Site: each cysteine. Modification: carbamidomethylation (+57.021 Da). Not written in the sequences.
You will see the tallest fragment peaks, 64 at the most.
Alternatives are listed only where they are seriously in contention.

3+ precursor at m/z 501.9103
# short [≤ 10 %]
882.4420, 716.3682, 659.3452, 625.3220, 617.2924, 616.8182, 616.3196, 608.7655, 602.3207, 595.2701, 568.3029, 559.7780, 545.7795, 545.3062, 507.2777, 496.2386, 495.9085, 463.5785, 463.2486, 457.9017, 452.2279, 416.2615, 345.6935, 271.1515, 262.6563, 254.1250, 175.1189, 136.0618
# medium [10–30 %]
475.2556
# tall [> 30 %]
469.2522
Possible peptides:
#1 NRPRPS(+79.97)GNEGAIR	very strong
PTMs: phosphorylation on S6
Elemental formula: C57H99N24O22P
Error: -0.8 ppm
Backbone bonds with an ion: 8 of 12
Stretches of unproven order: N1-R2, P3-R4, P5-S6, G10-A11
Peak assignments: 469.2522 [parent-H3PO4(3+)], 568.3029 [y(11)-H3PO4(2+)], 175.1189 [y(1)], 496.2386 [parent-NH3(3+)], 416.2615 [y(4)], 559.7780 [b(11)-H3PO4(2+)], 345.6935 [b(6)-H3PO4(2+)], 262.6563 [b(4)(2+)], 608.7655 [b(11)(2+)], 716.3682 [y(7)], 882.4420 [y(9)-H3PO4], 271.1515 [b(2)], 495.9085 [parent-H2O(3+)], 545.3062 [y(5)], 507.2777 [b(4)-NH3], 616.8182 [b(12)-H3PO4(2+) M+1], 616.3196 [b(12)-H3PO4(2+)], 617.2924 [y(11)(2+)], 254.1250 [b(2)-NH3], 659.3452 [y(6)]

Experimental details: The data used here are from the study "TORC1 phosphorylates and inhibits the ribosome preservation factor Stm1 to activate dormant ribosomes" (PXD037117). Species in the dataset: Saccharomyces cerevisiae and Homo sapiens. Sample details: extract: phosphopeptides (Fe(III)-IMAC enrichment). Which instrument? Orbitrap Fusion Lumos.